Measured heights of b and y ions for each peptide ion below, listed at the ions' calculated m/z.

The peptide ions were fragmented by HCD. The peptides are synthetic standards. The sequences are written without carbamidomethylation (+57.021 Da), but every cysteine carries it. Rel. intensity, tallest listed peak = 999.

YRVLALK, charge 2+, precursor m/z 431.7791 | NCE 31
147.11 / 629 (y1); 260.20 / 140 (y2); 302.18 / 30 (b5^2); 320.17 / 70 (b2); 331.23 / 50 (y3); 419.24 / 60 (b3)
444.32 / 10 (y4); 532.32 / 160 (b4); 543.39 / 30 (y5); 603.36 / 999 (b5); 716.45 / 490 (b6)

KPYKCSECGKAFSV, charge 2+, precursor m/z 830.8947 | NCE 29
205.12 / 150 (y2); 226.15 / 160 (b2); 352.19 / 40 (y3); 389.22 / 190 (b3); 517.31 / 100 (b4); 551.32 / 50 (y5)
555.74 / 50 (b9^2); 608.34 / 60 (y6); 619.79 / 490 (b10^2); 636.79 / 50 (y11^2); 655.30 / 789 (b11^2); 677.34 / 50 (b5)
718.32 / 50 (y12^2); 728.84 / 999 (b12^2); 766.85 / 370 (y13^2); 768.37 / 60 (y7); 772.36 / 619 (b13^2); 893.42 / 110 (b7)
984.45 / 40 (y9); 1053.45 / 50 (b8); 1110.47 / 120 (b9); 1144.48 / 130 (y10); 1238.57 / 100 (b10); 1272.57 / 70 (y11)
1309.60 / 20 (b11); 1435.63 / 20 (y12); 1532.69 / 20 (y13)

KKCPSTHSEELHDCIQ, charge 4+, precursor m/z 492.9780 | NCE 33
129.10 / 666 (b2^2); 147.08 / 975 (y1); 257.20 / 71 (b2); 260.16 / 12 (y2); 417.23 / 24 (b3); 420.21 / 202 (b7^2)
463.73 / 59 (b8^2); 478.90 / 119 (b12^3); 517.24 / 606 (b13^3); 528.25 / 36 (b9^2); 570.58 / 999 (b14^3); 592.77 / 83 (b10^2)
601.31 / 12 (b5); 608.28 / 36 (b15^3); 614.27 / 36 (y15^3); 649.31 / 107 (b11^2); 702.36 / 12 (b6); 717.84 / 59 (b12^2)
775.36 / 143 (b13^2); 855.37 / 83 (b14^2)

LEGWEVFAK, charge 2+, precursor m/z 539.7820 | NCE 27
147.11 / 30 (y1); 218.15 / 30 (y2); 243.13 / 420 (b2); 300.16 / 50 (b3); 365.22 / 80 (y3); 464.29 / 60 (y4)
486.23 / 10 (b4); 593.33 / 110 (y5); 779.41 / 70 (y6); 836.43 / 999 (y7); 965.47 / 240 (y8)

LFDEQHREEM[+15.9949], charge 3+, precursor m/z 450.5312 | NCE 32
166.05 / 999 (y1); 261.16 / 60 (b2); 295.10 / 100 (y2); 359.15 / 150 (y5^2); 423.18 / 160 (y6^2); 487.70 / 160 (y7^2)
545.22 / 919 (y8^2); 580.24 / 470 (y4); 618.75 / 819 (y9^2); 717.30 / 669 (y5); 845.36 / 260 (y6); 974.40 / 220 (y7)
1089.43 / 100 (y8)

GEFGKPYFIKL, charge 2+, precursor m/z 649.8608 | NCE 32
132.10 / 40 (y1); 187.07 / 310 (b2); 260.20 / 999 (y2); 334.14 / 90 (b3); 373.28 / 110 (y3); 390.74 / 20 (y6^2)
391.16 / 110 (b4); 454.78 / 30 (y7^2); 463.72 / 20 (b8^2); 483.29 / 30 (y8^2); 519.26 / 120 (b5); 520.27 / 30 (b9^2)
520.35 / 70 (y4); 556.83 / 230 (y9^2); 616.31 / 30 (b6); 621.35 / 20 (y10^2); 683.41 / 20 (y5); 779.37 / 180 (b7)
780.47 / 480 (y6); 926.44 / 450 (b8); 965.58 / 200 (y8); 1039.52 / 549 (b9); 1112.65 / 140 (y9); 1167.62 / 10 (b10)

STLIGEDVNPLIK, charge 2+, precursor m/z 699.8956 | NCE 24
147.11 / 50 (y1); 189.09 / 60 (b2); 260.20 / 30 (y2); 302.17 / 390 (b3); 415.26 / 140 (b4); 470.33 / 100 (y4)
472.28 / 30 (b5); 549.31 / 90 (y10^2); 584.38 / 70 (y5); 601.32 / 20 (b6); 605.86 / 90 (y11^2); 683.45 / 60 (y6)
716.35 / 20 (b7); 798.47 / 140 (y7); 815.41 / 10 (b8); 927.51 / 130 (y8); 929.46 / 20 (b9); 984.54 / 999 (y9)
1097.62 / 240 (y10); 1210.70 / 30 (y11); 1252.68 / 10 (b12)

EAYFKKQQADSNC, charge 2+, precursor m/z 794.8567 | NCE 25
179.05 / 430 (y1); 201.09 / 270 (b2); 293.09 / 360 (y2); 364.15 / 460 (b3); 380.12 / 440 (y3); 495.15 / 190 (y4)
511.22 / 150 (b4); 539.75 / 50 (y9^2); 547.79 / 50 (b9^2); 566.19 / 200 (y5); 605.30 / 440 (b10^2); 613.29 / 320 (y10^2)
639.31 / 50 (b5); 648.81 / 120 (b11^2); 694.25 / 180 (y6); 694.82 / 659 (y11^2); 705.84 / 999 (b12^2); 730.34 / 350 (y12^2)
767.41 / 210 (b6); 822.30 / 140 (y7); 895.47 / 220 (b7); 950.40 / 400 (y8); 1023.53 / 230 (b8); 1078.49 / 310 (y9)
1094.56 / 250 (b9); 1209.59 / 370 (b10); 1225.56 / 200 (y10); 1296.62 / 120 (b11); 1388.63 / 40 (y11); 1410.66 / 60 (b12)

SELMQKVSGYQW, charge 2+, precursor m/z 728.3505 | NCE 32
205.10 / 430 (y1); 217.08 / 999 (b2); 330.17 / 689 (b3); 333.16 / 180 (y2); 461.21 / 130 (b4); 496.22 / 20 (y3)
553.24 / 10 (y4); 589.27 / 100 (b5); 626.31 / 10 (b11^2); 640.27 / 30 (y5); 717.36 / 50 (b6); 739.34 / 30 (y6)
816.43 / 220 (b7); 867.44 / 160 (y7); 903.46 / 100 (b8); 960.48 / 140 (b9); 995.49 / 120 (y8); 1123.55 / 120 (b10)
1126.54 / 140 (y9); 1239.62 / 50 (y10); 1251.60 / 70 (b11)

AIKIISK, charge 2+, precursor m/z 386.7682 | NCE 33
147.11 / 310 (y1); 185.13 / 559 (b2); 234.14 / 579 (y2); 294.71 / 110 (y5^2); 313.22 / 150 (b3); 347.23 / 949 (y3)
426.31 / 609 (b4); 460.31 / 40 (y4); 539.39 / 60 (b5); 588.41 / 999 (y5); 626.42 / 20 (b6)

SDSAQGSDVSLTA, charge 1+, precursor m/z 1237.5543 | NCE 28
361.14 / 200 (b4); 489.19 / 519 (b5); 546.22 / 380 (b6); 633.25 / 270 (b7); 748.27 / 999 (b8); 847.34 / 929 (b9)
934.37 / 370 (b10); 1047.46 / 320 (b11); 1148.51 / 240 (b12)

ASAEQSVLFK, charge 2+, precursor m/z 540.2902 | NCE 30
147.11 / 340 (y1); 159.08 / 699 (b2); 230.11 / 70 (b3); 294.18 / 559 (y2); 359.16 / 130 (b4); 361.22 / 70 (y6^2)
407.27 / 480 (y3); 425.74 / 50 (y7^2); 461.26 / 110 (y8^2); 487.21 / 20 (b5); 504.77 / 70 (y9^2); 506.33 / 190 (y4)
593.37 / 729 (y5); 721.42 / 999 (y6); 850.47 / 949 (y7); 921.50 / 999 (y8); 1008.54 / 220 (y9)

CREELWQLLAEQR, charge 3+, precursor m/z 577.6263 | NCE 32
175.12 / 100 (y1); 288.12 / 20 (b4^2); 303.18 / 280 (y2); 308.67 / 40 (y5^2); 317.14 / 20 (b2); 344.66 / 40 (b5^2)
365.22 / 10 (y6^2); 432.22 / 220 (y3); 437.70 / 210 (b6^2); 501.73 / 190 (b7^2); 503.26 / 909 (y4); 558.27 / 90 (b8^2)
575.22 / 280 (b4); 616.34 / 899 (y5); 688.31 / 999 (b5); 729.43 / 759 (y6); 857.48 / 240 (y7); 874.39 / 370 (b6)
1002.45 / 370 (b7); 1043.56 / 20 (y8); 1115.53 / 140 (b8)